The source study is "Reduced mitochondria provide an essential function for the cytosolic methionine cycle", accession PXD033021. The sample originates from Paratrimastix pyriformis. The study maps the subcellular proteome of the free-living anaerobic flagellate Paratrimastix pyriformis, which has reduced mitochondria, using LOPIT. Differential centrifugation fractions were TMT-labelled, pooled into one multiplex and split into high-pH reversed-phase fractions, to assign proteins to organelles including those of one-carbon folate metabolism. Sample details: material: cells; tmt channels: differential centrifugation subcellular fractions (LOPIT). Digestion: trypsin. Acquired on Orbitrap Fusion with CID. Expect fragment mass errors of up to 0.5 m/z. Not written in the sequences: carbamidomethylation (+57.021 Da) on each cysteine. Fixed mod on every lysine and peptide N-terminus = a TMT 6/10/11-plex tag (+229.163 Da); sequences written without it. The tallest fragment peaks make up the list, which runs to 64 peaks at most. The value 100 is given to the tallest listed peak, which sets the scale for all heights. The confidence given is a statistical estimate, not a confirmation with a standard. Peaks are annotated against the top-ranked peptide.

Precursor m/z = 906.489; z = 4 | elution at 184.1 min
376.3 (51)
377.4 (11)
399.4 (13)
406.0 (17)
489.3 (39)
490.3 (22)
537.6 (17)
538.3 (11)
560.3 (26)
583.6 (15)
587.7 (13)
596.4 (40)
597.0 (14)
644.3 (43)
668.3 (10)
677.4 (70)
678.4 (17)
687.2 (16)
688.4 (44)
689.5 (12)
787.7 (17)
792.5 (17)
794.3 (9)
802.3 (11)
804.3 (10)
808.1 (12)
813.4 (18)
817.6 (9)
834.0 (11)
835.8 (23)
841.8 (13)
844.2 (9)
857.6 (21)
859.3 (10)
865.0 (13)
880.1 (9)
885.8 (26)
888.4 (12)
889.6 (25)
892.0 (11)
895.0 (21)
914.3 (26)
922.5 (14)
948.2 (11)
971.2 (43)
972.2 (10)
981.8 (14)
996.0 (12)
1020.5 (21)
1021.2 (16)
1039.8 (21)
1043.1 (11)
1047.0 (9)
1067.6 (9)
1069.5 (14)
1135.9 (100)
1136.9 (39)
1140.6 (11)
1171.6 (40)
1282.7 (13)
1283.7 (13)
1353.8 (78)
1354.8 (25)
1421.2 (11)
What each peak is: y19++ at 1135.9, b10++ at 677.4, y1 at 376.3, y4 at 688.4, b15++ at 971.2, y9 at 1171.6, y2 at 489.3, y3 at 560.3, b14++ at 914.3, b16++ or y17-H2O++ at 1020.5, y13++ at 792.5, b6 at 922.5, y14++ at 841.8, y4 isotope at 689.5, y1 isotope at 377.4, y16++ at 948.2, b5 at 794.3
Match: FM[+15.9949]NVGQTCVAPDYVLVDPSIEAALVQALK
Posterior probability: 0.99
Modifications: oxidation on M2; Calculated monoisotopic mass: 3621.9192 Da; From protein: Aldehyde dehydrogenase (PAPYR_6856, A0ABQ8UEA7); Protein positions: 358-386; Taxon: Paratrimastix pyriformis; Neutral mass: 3621.927 Da; Residues the ladder does not order: F1-G5, T7-A10, P11-Y13, D17-I20, E21-V25